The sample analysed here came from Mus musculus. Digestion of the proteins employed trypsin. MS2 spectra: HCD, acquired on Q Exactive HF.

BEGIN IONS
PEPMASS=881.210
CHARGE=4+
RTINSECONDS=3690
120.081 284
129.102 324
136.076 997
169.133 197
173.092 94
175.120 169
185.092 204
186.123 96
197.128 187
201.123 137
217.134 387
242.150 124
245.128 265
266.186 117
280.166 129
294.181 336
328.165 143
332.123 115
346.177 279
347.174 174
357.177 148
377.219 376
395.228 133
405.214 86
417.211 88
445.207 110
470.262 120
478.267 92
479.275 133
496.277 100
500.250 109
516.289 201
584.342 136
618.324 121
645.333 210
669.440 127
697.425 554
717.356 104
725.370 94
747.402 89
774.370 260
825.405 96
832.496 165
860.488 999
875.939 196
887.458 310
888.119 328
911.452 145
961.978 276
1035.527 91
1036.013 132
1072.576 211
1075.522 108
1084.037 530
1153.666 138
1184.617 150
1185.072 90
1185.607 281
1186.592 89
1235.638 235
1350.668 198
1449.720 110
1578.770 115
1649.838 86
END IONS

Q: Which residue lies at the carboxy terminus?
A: Arginine, written R.

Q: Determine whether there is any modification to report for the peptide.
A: No, nothing to report.

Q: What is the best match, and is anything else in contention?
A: KVDIAGIYPPVTTPFTATAEVDYGKLEENLNR (firm)

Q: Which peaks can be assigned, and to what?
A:
mz,ion
860.488,b8
136.076,Y immonium
697.425,b7
1084.037,y19^2
217.134,internal PF-28
294.181,internal PPV
888.119,y24^3
887.458,y7
120.081,F immonium
346.177,internal TPF
961.978,y17^2
245.128,internal PF
774.370,y6
1235.638,y10
1072.576,y9
645.333,y5
516.289,y4
1350.668,y11
169.133,internal PV-28
875.939,y15^2
197.128,internal PV
175.120,y1
832.496,a8
357.177,internal ENL
911.452,y16^2
328.165,internal TPF-18
1153.666,b11
201.123,internal VT
584.342,b6
395.228,internal PPVT
479.275,b9^2
242.150,internal IAG
618.324,y10^2
1578.770,y13
1449.720,y12
1075.522,y19-17^2
496.277,internal PPVTT
186.123,internal GK
825.405,y14^2
725.370,y12^2
173.092,internal TA
417.211,internal PFTA
405.214,internal AGIY

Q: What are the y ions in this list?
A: y1, y4, y5, y6, y7, y9, y10, y11, y12, y13, y14, y15, y16, y17, y19 and y24.

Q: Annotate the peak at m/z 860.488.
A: It is b8 at m/z 860.488: the first 8 residues (KVDIAGIY), charge 1+.

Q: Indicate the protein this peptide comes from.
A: 4-hydroxy-2-oxoglutarate aldolase, mitochondrial (Hoga1, Q9DCU9), residues 26 to 57.

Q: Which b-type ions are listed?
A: b6, b7, b8, b9 and b11.